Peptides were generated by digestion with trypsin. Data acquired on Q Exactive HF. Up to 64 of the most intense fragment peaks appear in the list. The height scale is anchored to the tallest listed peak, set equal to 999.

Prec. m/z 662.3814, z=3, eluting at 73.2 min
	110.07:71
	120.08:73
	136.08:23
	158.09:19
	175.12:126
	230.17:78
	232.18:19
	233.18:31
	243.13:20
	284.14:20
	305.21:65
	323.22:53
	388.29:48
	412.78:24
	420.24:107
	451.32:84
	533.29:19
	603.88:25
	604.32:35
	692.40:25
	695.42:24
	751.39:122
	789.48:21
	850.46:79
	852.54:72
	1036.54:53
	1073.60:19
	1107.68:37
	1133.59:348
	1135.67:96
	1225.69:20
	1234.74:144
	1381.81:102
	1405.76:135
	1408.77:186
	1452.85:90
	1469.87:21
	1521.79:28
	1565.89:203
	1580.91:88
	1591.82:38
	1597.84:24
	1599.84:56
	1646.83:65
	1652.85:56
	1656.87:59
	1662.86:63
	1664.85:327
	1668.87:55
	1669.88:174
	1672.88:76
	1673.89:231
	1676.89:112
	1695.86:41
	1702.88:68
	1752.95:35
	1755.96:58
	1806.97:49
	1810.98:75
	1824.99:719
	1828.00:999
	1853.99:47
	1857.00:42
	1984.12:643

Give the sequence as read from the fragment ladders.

The neutral mass is 1984.122 Da for the 3+ precursor at m/z 662.3814.

y ladder, read from the C-terminal end, beginning with water plus a proton (19.018):
y1 175.12: +156.10 = R
y ion 533.29: +358.17 = residues not identified by this step
y ion 604.32: +71.03 = A
y ion 751.39: +147.07 = F
y ion 850.46: +99.07 = V
y ion 1036.54: +186.08 = W
y ion 1133.59: +97.05 = P
y ion 1565.89: +432.30 = K(+304.21)
Beyond the last y ion, up to the whole peptide (MH+): 419.24 = D with the terminal +304.21

b series, N-terminal residue first, counted from a proton (1.007):
b1 420.24: +419.23 = D with the terminal +304.21
b2 852.54: +432.30 = K(+304.21)
b4 1135.67: +283.13 = a gap that may be P + W (this step gives no order)
b5 1234.74: +99.07 = V
b6 1381.81: +147.07 = F
b7 1452.85: +71.04 = A
b8 1580.91: +128.06 = Q
The whole peptide (MH+ - H2O) lies 386.21 above the last b ion, matching residues not identified by this step

Joining the ladders at b 1580.91 and y 175.12: 230.11 = a gap that may be E + T, or M + V (this step gives no order)

The steps fix [TMTpro]-DK[TMTpro]PWVFAQ[230.11]R, where a mass stands for residues that they leave open.

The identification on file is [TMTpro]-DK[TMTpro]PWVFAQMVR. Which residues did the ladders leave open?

The gap of 230.11 is MV, calculated 230.109.
Its calculated mass is 1984.121 Da, and the precursor gives 1984.122.

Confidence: confident, 99%
What each peak is: 175.12 = y1 +R; 533.29 = y4 +QMV; 604.32 = y5 +A; 751.39 = y6 +F; 850.46 = y7 +V; 1036.54 = y8 +W; 1133.59 = y9 +P; 1565.89 = y10 +K[TMTpro]; 420.24 = b1 +[TMTpro]-D; 852.54 = b2 +K[TMTpro]; 1135.67 = b4 +PW; 1234.74 = b5 +V; 1381.81 = b6 +F; 1452.85 = b7 +A; 1580.91 = b8 +Q; 158.09 = y1-NH3; 1107.68 = a4; 120.08 = immonium F; 305.21 = intact tag